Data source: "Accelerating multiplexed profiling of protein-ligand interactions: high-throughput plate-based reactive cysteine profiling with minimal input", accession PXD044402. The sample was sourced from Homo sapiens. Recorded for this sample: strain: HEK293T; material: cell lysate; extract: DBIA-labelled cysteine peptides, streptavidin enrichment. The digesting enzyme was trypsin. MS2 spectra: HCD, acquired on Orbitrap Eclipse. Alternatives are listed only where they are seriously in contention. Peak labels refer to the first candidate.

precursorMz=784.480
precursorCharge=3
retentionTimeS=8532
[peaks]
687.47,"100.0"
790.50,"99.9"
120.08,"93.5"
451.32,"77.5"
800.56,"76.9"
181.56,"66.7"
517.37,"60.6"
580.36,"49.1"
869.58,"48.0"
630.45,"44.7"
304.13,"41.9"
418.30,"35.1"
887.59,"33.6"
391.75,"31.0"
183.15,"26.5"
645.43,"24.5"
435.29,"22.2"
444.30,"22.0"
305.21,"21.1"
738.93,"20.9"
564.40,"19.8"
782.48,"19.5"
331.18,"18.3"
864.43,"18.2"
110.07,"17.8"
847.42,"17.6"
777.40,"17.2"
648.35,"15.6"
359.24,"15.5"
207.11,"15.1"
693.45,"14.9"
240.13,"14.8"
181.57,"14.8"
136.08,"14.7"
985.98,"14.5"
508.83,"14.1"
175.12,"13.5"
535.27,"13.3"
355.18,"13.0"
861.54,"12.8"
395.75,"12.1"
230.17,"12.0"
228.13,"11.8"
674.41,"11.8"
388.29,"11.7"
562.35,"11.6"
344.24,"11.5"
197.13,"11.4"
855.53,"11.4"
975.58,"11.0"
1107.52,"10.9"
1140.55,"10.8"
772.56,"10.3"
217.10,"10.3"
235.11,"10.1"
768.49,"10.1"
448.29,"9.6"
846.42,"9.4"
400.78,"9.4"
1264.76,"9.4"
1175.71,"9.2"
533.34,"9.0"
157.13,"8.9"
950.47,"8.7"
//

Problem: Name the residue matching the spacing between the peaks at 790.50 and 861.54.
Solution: The separation is 71.04, consistent with alanine (A) at residue mass 71.04.

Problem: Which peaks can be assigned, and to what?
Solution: 451.32 y1 | 580.36 y2 | 693.45 y3 | 790.50 y4 | 395.75 y4^2 | 861.54 y5 | 975.58 y6 | 418.30 b1 | 517.37 b2 | 630.45 b3 | 687.47 b4 | 800.56 b5 | 887.59 b6 | 562.35 y2-18 | 869.58 b6-18 | 772.56 a5 | 207.11 SF-28 internal | 217.10 SF-18 internal | 228.13 LN internal | 235.11 SF internal | 120.08 imm F | 305.21 tag ion

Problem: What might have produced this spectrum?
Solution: [+304.2071]-LVLGLSFSAALNAPIEK[+304.2071], 99%
Probable co-eluting peptide: [+304.2071]-DDLESFQLEISGFLK[+304.2071], charge 3, m/z 783.77; its peaks: 535.27 b2 | 564.40 y2 | 648.35 b3 | 768.49 y4 | 777.40 b4 | 855.53 y5 | 864.43 b5